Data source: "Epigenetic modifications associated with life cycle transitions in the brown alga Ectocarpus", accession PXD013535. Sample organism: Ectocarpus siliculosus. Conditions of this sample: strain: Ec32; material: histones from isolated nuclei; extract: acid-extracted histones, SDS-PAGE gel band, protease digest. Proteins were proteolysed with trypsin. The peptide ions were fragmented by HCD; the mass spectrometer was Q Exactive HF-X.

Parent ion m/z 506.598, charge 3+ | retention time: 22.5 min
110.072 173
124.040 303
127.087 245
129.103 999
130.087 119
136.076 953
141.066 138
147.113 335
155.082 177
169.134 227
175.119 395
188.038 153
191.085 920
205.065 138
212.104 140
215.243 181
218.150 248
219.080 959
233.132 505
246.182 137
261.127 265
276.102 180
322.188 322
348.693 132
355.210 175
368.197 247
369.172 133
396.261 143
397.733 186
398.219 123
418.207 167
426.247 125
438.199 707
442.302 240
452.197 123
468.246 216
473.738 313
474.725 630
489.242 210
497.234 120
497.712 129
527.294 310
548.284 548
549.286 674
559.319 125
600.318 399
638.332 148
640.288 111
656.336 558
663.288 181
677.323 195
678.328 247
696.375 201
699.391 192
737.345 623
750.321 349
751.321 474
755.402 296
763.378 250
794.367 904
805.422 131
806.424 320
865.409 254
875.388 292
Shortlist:
* KPVAM[+15.9949]GYVETAHAK, high, 99%
Elemental formula: C67H108N18O20S
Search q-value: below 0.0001
Order taken from the database: K1-A4, M5-G6
Fragment assignments: 110.072 -> immonium H | 129.103 -> y1-H2O | 130.087 -> y1-NH3 | 136.076 -> immonium Y | 147.113 -> y1 | 218.150 -> y2 | 355.210 -> y3 | 396.261 -> b4 | 426.247 -> y4 | 527.294 -> y5 | 600.318 -> b6 | 638.332 -> y6-H2O | 656.336 -> y6 | 755.402 -> y7 | 763.378 -> b7
Apparently also in the isolation window: M[+15.9949]AGPGDSYAK/2 at m/z 506.72, with 219.080 -> b2 | 276.102 -> b3 | 468.246 -> y4 | 737.345 -> y7 | 794.367 -> y8 | 865.409 -> y9